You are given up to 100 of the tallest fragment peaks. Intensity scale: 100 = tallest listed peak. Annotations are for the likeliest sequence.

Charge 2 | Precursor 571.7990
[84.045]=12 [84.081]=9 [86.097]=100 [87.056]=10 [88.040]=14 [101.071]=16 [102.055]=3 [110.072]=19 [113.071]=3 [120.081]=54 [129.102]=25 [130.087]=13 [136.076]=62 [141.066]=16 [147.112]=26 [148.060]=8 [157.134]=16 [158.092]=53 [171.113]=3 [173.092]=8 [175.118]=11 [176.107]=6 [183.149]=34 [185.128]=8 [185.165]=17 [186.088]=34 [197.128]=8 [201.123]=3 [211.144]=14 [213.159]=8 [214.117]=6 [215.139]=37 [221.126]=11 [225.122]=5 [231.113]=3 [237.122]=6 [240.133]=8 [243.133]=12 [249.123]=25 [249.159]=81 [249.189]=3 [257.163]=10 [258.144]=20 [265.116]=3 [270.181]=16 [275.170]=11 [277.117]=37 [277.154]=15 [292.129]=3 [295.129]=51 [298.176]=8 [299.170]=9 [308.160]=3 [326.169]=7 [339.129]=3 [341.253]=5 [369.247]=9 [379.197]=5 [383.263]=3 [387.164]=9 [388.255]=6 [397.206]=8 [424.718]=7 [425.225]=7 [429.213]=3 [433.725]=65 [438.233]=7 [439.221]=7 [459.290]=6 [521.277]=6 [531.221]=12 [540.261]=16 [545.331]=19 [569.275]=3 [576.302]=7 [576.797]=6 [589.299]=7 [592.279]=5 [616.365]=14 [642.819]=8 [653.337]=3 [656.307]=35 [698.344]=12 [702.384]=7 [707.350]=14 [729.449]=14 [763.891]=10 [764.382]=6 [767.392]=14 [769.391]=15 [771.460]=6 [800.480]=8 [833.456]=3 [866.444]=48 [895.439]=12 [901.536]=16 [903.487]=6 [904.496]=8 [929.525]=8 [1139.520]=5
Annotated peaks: y1 +K (147.11); y2 +Q (275.17); y3 +Y (438.23); y4 +M (569.28); y5 +S (656.31); y6 +L (769.39); y7 +P (866.44); y7^2 (433.73); b2 +LY (277.15); y1-18 (129.10); y1-17 (130.09); y2-18 (257.16); y2-17 (258.14); y7-18^2 (424.72); a2 (249.16); internal PLS (298.18); internal PLSM (429.21); internal PLSMY (592.28); immonium Q-17 (84.05); immonium K-17 (84.08); immonium L/I (86.10); immonium Q (101.07); immonium Y (136.08)
Assignment: LYPLSMYQK
How sure: 99%
Modifications: none
Matched intensity: 40%
Organism: Psylliodes chrysocephalus
Precursor neutral mass: 1141.583 Da

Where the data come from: The sample was sourced from Psylliodes chrysocephalus. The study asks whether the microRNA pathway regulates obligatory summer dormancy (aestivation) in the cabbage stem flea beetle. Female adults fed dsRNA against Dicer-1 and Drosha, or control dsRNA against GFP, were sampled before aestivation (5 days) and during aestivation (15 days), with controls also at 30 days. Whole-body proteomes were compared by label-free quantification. Conditions of this sample: material: whole body, adult females (pool of 4). Enzymatic digestion was performed using trypsin. Spectra from Q Exactive, fragmentation method HCD.